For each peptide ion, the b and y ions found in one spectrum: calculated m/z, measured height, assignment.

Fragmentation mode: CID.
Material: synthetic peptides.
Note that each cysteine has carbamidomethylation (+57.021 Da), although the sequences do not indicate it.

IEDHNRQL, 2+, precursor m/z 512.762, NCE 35
243.134,15 <b2>
260.160,3 <y2>
265.656,1 <y4++>
334.185,30 <y5++>
358.161,9 <b3>
383.186,27 <b6++>
391.699,77 <y6++>
416.262,12 <y3>
447.215,100 <b7++>
456.220,49 <y7++>
495.220,55 <b4>
530.305,35 <y4>
609.263,5 <b5>
667.363,24 <y5>
765.364,12 <b6>
782.390,34 <y6>
893.422,2 <b7>
911.433,4 <y7>

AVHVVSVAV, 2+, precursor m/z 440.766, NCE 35
171.113,2 <b2>
189.123,28 <y2>
288.192,2 <y3>
346.708,2 <b7++>
375.224,6 <y4>
382.227,67 <b8++>
405.248,1 <y8++>
407.240,2 <b4>
506.309,9 <b5>
593.341,4 <b6>
692.409,26 <b7>
763.446,100 <b8>

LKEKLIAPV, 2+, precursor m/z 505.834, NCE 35
215.139,79 <y2>
242.186,11 <b2>
286.176,33 <y3>
363.250,6 <b6++>
371.229,7 <b3>
398.768,3 <b7++>
399.260,4 <y4>
447.295,34 <b8++>
449.292,19 <y8++>
499.324,6 <b4>
612.408,16 <b5>
640.439,9 <y6>
725.492,49 <b6>
769.482,51 <y7>
796.529,100 <b7>
897.577,1 <y8>